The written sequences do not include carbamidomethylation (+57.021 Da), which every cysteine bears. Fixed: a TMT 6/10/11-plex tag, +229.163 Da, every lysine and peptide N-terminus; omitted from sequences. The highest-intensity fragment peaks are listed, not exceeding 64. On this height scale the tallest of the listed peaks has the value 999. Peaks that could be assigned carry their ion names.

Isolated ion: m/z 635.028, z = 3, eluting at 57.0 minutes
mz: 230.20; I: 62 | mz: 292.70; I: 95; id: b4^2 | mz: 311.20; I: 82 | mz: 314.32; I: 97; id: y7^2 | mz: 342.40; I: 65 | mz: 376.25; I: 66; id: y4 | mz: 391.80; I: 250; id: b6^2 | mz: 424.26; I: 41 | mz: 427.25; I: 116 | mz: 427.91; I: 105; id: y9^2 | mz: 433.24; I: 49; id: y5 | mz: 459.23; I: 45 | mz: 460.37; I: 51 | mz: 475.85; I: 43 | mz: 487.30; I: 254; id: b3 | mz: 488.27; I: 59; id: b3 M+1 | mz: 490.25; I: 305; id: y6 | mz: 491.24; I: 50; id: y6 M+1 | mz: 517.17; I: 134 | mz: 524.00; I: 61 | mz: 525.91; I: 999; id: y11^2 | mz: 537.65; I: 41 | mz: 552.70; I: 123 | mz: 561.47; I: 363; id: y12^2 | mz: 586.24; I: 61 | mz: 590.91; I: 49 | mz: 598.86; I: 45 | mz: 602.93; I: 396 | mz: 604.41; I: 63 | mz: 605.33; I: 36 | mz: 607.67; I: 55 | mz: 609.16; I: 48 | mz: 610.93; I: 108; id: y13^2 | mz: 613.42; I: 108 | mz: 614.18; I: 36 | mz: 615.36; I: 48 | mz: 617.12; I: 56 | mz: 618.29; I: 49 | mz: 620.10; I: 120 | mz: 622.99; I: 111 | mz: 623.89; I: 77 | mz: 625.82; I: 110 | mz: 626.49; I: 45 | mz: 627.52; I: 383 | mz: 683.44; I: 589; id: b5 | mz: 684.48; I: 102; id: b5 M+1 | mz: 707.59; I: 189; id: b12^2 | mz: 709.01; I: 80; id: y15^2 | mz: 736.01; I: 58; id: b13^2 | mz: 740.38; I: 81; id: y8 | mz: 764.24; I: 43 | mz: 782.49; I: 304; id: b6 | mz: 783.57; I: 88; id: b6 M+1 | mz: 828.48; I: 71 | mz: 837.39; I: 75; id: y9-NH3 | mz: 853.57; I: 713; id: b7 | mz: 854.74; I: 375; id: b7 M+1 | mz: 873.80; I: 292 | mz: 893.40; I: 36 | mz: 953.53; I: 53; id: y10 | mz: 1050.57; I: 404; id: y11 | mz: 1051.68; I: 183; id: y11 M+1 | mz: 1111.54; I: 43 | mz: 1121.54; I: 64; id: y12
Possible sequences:
1) ASVPVVAPVNIHGGGGSR [99%]
Chemical formula: C80[13C]4H140N25[15N]O24
Share of listed intensity explained: 65%
Backbone bonds with an ion: 12 of 17
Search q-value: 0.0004
Protein match: Contactin-6 (CNTN6, Q9UQ52)
Species: Homo sapiens

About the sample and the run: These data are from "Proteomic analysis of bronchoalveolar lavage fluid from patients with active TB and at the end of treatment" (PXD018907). This sample is of Homo sapiens origin. Conditions of this sample: material: bronchoalveolar lavage fluid supernatant; mixed groups: active TB pretreatment and end of treatment in one TMT set; extract: albumin and IgG depleted, C18 StageTip fractionated peptides; fraction: fraction 6. Proteins were proteolysed with trypsin. MS/MS on Orbitrap Fusion Lumos, fragmentation by CID. Fragment tolerance: 0.5 m/z.